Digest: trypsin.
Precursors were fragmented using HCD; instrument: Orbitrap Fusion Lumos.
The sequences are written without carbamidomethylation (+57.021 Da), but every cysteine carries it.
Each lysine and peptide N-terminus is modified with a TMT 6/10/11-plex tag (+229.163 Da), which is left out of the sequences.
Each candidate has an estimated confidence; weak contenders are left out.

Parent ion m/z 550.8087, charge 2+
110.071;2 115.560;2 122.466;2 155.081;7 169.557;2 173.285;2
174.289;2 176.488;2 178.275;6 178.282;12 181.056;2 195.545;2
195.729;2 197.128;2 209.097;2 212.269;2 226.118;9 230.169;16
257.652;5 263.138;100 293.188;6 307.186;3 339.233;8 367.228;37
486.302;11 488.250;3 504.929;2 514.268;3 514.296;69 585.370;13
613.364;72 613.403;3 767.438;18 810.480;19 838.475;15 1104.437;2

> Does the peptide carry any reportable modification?
None to report.

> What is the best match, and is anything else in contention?
  HFVPGAPF 0.95

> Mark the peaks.
H immonium at 110.071, internal-PG at 155.081, internal-VP at 197.128, internal-PGA at 226.118, tag ion at 230.169, y2 at 263.138, a1 at 339.233, b1 at 367.228, a2 at 486.302, y5 at 488.250, b2 at 514.296, a3 at 585.370, b3 at 613.364, b5 at 767.438, a6 at 810.480, b6 at 838.475